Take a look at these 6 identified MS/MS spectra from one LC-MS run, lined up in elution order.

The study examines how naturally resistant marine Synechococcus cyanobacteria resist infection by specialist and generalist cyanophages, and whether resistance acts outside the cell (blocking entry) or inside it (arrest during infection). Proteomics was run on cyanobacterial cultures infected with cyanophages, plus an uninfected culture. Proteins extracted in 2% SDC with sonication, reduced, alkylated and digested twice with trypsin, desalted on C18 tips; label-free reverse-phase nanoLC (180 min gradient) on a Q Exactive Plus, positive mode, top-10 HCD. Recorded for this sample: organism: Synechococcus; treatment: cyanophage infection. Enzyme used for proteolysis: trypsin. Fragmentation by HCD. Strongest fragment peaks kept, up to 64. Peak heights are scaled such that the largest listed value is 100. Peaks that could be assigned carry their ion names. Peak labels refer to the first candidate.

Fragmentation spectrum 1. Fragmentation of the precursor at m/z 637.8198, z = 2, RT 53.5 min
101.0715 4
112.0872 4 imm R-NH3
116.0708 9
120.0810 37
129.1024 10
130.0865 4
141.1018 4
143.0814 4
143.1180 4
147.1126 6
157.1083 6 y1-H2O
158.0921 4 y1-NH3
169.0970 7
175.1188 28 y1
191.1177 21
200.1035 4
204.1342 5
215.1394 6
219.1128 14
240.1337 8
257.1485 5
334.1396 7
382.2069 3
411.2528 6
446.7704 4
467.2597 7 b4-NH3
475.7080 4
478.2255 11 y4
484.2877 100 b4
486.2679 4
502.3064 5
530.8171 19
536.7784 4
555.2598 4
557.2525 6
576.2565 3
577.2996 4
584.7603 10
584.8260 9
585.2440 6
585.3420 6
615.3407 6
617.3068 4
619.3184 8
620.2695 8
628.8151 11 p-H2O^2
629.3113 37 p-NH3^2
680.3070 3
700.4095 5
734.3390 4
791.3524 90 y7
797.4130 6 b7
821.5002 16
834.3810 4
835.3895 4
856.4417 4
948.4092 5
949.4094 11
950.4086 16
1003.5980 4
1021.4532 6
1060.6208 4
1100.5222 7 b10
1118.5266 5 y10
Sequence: RLVDPSESSER
Confidence in the match: fairly confident, 90%
Alternative assignments: none

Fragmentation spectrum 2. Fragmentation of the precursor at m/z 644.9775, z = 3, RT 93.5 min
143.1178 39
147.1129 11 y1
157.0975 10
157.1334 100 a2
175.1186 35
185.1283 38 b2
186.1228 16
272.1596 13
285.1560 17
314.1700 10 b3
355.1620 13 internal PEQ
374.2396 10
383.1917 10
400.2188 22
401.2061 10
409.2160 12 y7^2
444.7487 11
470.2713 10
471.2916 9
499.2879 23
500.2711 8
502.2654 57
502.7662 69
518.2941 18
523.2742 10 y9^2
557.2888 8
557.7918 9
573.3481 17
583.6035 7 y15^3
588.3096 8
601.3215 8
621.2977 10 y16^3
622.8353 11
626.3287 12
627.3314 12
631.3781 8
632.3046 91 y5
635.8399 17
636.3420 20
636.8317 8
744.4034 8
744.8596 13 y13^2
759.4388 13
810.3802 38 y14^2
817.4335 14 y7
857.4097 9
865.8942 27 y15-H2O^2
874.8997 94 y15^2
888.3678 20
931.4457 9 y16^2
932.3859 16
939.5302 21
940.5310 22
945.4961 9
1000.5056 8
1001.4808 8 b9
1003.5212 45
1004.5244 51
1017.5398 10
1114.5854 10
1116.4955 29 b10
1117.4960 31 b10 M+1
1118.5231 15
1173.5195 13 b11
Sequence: AIEMGRDDLDGKPEQMK
Confidence in the match: confident, 99%
Alternative assignments: none

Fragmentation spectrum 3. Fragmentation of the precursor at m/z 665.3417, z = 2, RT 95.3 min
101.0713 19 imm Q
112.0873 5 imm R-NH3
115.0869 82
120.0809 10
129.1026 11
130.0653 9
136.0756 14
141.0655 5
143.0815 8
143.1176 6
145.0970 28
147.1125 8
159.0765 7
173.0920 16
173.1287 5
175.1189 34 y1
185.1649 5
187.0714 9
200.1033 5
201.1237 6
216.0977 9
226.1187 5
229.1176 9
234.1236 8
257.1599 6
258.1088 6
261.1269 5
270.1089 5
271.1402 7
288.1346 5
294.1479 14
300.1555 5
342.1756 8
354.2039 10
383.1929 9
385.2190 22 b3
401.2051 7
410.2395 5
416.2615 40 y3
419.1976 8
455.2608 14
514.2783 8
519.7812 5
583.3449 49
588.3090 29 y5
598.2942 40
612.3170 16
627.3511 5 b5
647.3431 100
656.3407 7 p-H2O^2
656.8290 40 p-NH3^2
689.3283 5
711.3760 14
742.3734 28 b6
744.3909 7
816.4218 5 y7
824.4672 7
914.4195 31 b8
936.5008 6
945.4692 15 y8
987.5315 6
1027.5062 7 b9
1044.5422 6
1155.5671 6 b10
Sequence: RLDEIDGDLQR
Confidence in the match: confident, 99%
Alternative assignments: none

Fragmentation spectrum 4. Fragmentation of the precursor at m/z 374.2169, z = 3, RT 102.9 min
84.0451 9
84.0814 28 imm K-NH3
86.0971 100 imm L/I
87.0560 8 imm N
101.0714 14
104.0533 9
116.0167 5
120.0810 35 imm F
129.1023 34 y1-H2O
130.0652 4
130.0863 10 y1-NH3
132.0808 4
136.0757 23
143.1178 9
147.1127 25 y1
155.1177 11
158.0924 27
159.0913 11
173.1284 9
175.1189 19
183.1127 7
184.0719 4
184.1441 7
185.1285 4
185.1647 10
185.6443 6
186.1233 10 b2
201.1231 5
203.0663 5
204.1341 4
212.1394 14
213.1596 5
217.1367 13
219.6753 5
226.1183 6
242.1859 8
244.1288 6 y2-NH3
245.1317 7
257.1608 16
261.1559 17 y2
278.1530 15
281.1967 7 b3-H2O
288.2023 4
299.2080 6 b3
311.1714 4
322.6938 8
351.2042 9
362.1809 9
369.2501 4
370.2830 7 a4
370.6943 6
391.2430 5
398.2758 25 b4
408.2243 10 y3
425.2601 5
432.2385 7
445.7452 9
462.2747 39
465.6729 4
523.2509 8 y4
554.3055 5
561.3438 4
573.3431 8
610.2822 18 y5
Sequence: GKLVLSDFNK
Confidence in the match: confident, 99%
Alternative assignments: none

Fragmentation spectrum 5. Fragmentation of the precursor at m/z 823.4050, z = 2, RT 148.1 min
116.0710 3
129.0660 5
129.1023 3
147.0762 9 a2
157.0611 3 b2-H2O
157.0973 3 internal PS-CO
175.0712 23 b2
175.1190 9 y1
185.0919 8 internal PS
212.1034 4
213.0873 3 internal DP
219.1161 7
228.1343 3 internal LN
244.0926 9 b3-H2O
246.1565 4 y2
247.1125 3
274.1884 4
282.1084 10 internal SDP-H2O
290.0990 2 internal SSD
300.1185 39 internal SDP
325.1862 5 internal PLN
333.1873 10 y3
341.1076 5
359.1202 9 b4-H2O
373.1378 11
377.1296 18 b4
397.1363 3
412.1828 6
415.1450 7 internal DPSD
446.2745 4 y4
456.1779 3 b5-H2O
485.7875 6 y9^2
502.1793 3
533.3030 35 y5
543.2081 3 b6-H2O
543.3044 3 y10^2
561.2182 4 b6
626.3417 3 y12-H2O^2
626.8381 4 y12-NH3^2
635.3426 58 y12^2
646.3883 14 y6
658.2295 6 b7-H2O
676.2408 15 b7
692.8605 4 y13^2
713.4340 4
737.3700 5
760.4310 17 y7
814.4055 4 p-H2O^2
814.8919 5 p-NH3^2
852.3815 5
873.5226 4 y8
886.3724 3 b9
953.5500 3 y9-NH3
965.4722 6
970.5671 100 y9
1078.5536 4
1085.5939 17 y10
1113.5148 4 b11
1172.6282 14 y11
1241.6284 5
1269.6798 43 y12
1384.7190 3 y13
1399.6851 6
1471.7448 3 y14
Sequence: SSSDPSDPLNISLSAR
Confidence in the match: confident, 99%
Alternative assignments: none

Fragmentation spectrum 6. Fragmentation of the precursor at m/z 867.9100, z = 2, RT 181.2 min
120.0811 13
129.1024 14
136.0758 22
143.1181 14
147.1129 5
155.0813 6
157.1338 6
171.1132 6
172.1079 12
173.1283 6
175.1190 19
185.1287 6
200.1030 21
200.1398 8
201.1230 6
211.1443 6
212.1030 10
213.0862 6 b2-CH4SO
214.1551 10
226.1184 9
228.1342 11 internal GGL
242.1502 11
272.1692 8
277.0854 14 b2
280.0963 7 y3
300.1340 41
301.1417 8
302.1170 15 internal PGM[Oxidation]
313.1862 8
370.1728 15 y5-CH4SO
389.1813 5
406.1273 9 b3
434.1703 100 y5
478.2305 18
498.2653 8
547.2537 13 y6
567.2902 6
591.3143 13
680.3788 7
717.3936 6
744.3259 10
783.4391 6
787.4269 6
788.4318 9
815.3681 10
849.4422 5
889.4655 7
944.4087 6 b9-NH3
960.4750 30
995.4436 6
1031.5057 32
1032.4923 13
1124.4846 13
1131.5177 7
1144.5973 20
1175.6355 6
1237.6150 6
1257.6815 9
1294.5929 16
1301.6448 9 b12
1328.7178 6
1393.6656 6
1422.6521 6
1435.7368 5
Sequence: M[Oxidation]EELTGGLNLNLPGM[Oxidation]GG
Confidence in the match: fairly confident, 90%
Alternative assignments: none